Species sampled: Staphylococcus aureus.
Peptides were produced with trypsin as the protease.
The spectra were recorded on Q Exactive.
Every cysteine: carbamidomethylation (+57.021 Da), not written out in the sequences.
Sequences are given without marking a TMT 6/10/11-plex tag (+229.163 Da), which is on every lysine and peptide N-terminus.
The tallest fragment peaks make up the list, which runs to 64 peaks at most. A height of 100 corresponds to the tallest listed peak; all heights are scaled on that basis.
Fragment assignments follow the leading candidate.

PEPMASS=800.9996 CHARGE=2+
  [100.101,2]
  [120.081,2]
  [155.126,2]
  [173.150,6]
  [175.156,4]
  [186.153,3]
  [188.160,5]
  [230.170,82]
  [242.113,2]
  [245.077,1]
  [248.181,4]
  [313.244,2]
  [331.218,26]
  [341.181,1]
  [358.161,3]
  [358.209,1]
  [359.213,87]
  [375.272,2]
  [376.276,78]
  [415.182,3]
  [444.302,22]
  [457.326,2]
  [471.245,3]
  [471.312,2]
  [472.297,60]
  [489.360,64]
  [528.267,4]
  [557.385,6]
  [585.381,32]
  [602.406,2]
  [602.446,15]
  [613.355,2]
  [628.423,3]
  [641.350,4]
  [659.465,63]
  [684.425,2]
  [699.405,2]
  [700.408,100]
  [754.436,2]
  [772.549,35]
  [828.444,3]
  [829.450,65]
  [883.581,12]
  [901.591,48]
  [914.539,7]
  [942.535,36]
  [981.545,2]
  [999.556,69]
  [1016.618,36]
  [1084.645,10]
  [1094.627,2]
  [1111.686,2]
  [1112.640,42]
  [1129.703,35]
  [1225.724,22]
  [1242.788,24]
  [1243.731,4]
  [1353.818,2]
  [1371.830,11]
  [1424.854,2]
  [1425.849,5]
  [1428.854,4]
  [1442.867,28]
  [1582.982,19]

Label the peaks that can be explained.
ion	m/z
y1	376.276
y2	489.360
y3	602.446
y4	659.465
y5	772.549
y6	901.591
y7	1016.618
y8	1129.703
y9	1242.788
b1	359.213
b2	472.297
b3	585.381
b4	700.408
b5	829.450
b6	942.535
b7	999.556
b8	1112.640
b9	1225.724
y6-H2O	883.581
y8-H2O	1111.686
b7-H2O	981.545
b8-H2O	1094.627
a1	331.218
a2	444.302
a3	557.385
a6	914.539
a8	1084.645
int(DE)	245.077
int(LDE)	358.161
int(DELG)	415.182
int(ILDE)	471.245
whole tag	230.170

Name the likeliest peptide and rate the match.
EILDELGILK (99%)

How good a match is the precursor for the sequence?
-0.4 ppm, based on a calculated m/z of 800.9999.

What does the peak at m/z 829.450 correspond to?
Ion b5 is the peak at m/z 829.450: the first 5 residues (EILDE), charge 1+.